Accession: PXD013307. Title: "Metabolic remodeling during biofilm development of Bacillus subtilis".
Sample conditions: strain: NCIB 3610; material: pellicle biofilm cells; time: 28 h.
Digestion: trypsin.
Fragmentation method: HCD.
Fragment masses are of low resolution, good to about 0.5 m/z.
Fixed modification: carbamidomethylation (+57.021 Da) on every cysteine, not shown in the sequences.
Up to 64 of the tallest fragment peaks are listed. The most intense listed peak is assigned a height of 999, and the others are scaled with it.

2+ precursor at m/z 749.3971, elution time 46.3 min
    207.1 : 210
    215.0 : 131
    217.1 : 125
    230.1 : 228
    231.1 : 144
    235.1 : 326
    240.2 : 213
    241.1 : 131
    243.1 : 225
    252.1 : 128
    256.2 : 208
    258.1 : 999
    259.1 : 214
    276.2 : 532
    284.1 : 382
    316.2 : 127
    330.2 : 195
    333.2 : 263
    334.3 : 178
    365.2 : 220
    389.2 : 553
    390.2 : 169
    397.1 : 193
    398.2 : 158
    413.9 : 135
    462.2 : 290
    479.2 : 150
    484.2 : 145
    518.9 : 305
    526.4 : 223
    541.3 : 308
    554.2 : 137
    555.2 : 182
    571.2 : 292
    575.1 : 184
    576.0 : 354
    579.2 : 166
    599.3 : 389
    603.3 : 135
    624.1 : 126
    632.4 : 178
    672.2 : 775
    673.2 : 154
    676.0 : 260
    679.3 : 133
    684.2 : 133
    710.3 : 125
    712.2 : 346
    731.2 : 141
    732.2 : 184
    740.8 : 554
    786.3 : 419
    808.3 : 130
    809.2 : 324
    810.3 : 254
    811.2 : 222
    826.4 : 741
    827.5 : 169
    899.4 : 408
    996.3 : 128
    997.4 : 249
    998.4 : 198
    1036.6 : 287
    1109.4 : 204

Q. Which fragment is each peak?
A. a(2) at 207.1 | b(2)-H2O at 217.1 | b(2) at 235.1 | y(2)-H2O at 258.1 | y(2) at 276.2 | b(3)-H2O at 330.2 | y(3) at 389.2 | y(3) iso1 at 390.2 | b(4) at 462.2 | y(8)(2+) at 518.9 | a(5) at 571.2 | y(9)(2+) at 576.0 | b(5) at 599.3 | y(10)(2+) at 632.4 | y(5) at 672.2 | y(5) iso1 at 673.2 | y(11)(2+) at 676.0 | b(6) at 712.2 | y(6) at 786.3 | b(7) at 826.4 | b(7) iso1 at 827.5 | y(7) at 899.4 | y(8) at 1036.6 | b(9) at 1109.4

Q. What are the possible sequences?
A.
#1 FSLNHLNPWLEK: 99%